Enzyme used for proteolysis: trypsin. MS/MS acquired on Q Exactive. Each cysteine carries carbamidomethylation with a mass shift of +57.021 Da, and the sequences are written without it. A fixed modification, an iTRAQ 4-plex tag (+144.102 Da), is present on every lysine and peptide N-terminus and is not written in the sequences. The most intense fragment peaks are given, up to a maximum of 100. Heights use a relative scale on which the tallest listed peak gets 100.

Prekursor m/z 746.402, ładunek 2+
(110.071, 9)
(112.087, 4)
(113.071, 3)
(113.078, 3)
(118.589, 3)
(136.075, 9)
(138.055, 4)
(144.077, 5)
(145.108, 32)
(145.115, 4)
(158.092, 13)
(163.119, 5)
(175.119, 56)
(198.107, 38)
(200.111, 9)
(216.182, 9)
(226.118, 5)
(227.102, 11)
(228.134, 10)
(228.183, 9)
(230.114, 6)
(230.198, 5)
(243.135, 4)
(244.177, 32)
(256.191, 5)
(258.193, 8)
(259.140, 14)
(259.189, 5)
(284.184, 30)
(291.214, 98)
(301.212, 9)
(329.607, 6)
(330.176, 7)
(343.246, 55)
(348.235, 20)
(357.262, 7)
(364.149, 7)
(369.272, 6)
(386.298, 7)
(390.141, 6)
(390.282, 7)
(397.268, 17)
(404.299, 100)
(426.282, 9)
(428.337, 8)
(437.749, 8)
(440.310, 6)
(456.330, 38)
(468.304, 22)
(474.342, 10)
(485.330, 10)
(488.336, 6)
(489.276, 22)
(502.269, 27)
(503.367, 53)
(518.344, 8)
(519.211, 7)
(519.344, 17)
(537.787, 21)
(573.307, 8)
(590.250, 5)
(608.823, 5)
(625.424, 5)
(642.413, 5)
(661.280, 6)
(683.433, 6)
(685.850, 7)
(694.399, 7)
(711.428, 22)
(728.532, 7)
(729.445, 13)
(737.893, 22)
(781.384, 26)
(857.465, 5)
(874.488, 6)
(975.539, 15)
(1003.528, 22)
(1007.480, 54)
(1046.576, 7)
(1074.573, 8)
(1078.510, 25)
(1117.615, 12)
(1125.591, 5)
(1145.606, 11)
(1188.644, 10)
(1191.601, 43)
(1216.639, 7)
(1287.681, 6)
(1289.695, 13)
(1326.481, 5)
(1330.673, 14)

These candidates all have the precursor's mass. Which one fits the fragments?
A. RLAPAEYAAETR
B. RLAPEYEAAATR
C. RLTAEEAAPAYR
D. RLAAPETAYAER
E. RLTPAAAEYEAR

(B)

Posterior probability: 0.99
Peak identities:
* 175.12 = y1
* 1007.48 = y9
* 1191.60 = y11
* 145.11 = whole tag
* 502.27 = b7++
* 781.38 = y7
* 1078.51 = y10
* 737.89 = parent-NH3++
* 468.30 = b3-NH3
* 711.43 = b5
* 489.28 = y5
* 1003.53 = b7
* 537.79 = b8++
* 397.27 = b2-NH3
* 975.54 = a7
* 259.14 = y2-NH3
* 158.09 = y1-NH3
* 1117.62 = a9
* 1145.61 = b9
* 485.33 = b3
* 1188.64 = a10
* 136.08 = imm Y
* 301.21 = b1
* 573.31 = b9++
* 437.75 = b6++
* 1074.57 = b8
* 386.30 = a2
* 519.21 = internal PEYE
* 1046.58 = a8
* 364.15 = internal YEA
* 1216.64 = b10
* 330.18 = y3-NH3
* 694.40 = b5-NH3
* 874.49 = b6
* 683.43 = a5
* 661.28 = internal PEYEAA
* 857.47 = b6-NH3
* 608.82 = b10++
* 112.09 = imm R-NH3